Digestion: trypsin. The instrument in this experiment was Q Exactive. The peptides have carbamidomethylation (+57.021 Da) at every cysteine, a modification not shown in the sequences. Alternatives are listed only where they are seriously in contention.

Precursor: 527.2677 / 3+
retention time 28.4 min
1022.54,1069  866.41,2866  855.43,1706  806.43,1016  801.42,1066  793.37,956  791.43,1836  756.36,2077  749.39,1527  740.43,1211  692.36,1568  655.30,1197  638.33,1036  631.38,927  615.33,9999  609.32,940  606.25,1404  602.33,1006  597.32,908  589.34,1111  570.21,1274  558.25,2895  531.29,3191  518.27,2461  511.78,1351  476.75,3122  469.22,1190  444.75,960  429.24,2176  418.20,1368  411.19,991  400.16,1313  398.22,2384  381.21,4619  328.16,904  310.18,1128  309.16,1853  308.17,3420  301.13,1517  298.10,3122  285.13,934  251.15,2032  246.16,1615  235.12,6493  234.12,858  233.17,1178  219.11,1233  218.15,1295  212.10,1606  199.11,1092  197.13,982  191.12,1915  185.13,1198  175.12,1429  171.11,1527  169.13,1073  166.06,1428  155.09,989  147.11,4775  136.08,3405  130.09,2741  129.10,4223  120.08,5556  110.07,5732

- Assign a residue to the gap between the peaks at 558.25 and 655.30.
  gap=97.05; residue=proline (P); residue mass=97.05

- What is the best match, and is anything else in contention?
  LFHCPPNVPHYAK, probability 0.98

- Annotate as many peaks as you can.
  615.33: y5; 235.12: internal-PH; 110.07: H immonium; 120.08: F immonium; 147.11: y1; 381.21: y3; 129.10: y1-H2O; 308.17: y5++; 136.08: Y immonium; 298.10: internal-HC; 558.25: b4; 866.41: b7; 130.09: y1-NH3; 518.27: y4; 398.22: b3; 309.16: internal-PPN; 212.10: internal-PN; 301.13: internal-HY; 511.78: y9++; 218.15: y2; 655.30: b5; 469.22: internal-PHYA; 233.17: a2; 169.13: internal-VP-CO; 1022.54: y9; 197.13: internal-VP; 285.13: internal-FH; 328.16: b5++

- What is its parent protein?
  Methionine aminopeptidase (FUG_LOCUS580675, A0A2H3FUC1, Gibberella zeae), residues 304 to 316.

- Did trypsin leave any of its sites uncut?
  It has none.